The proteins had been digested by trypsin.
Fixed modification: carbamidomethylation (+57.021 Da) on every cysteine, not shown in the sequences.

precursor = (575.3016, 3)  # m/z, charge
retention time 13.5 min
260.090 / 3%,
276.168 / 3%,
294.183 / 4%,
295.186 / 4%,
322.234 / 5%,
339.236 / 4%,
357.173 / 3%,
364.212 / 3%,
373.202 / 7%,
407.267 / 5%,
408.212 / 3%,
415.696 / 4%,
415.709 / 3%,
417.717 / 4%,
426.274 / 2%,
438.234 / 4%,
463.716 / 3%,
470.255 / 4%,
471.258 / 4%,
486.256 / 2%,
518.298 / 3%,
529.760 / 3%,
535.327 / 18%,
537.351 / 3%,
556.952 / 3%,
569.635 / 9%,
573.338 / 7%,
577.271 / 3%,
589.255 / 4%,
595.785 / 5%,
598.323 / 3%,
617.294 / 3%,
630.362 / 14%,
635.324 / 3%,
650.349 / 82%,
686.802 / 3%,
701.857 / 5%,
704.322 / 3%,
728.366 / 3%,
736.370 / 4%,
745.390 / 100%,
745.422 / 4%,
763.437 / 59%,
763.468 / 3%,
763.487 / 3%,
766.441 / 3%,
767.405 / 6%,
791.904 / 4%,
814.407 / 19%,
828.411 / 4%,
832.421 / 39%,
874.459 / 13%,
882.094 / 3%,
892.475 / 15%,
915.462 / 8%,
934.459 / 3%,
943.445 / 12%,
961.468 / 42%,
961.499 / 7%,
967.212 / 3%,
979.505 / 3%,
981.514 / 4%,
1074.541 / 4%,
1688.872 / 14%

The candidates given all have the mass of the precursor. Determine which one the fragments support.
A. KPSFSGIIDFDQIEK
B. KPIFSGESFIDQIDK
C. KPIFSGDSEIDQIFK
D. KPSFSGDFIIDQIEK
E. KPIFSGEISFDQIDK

Option C. b and y ion matches: 0 for A, 3 for B, 15 for C, 3 for D and 3 for E.

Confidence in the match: 99%
Annotation: int. SGD 260.090 | y2 294.183 | b3 339.236 | b7++ 373.202 | y3 407.267 | y7-NH3++ 438.234 | y4-NH3 518.298 | y4 535.327 | p-NH3+++ 569.635 | b5 573.338 | int. PIFSGD 617.294 | b6 630.362 | y5 650.349 | b7-NH3 728.366 | b7 745.390 | y6-H2O 745.422 | y6 763.437 | b8-H2O 814.407 | b8 832.421 | y7-H2O 874.459 | y7 892.475 | b9-H2O 943.445 | b9 961.468 | y8-H2O 961.499 | y8 979.505 | b10 1074.541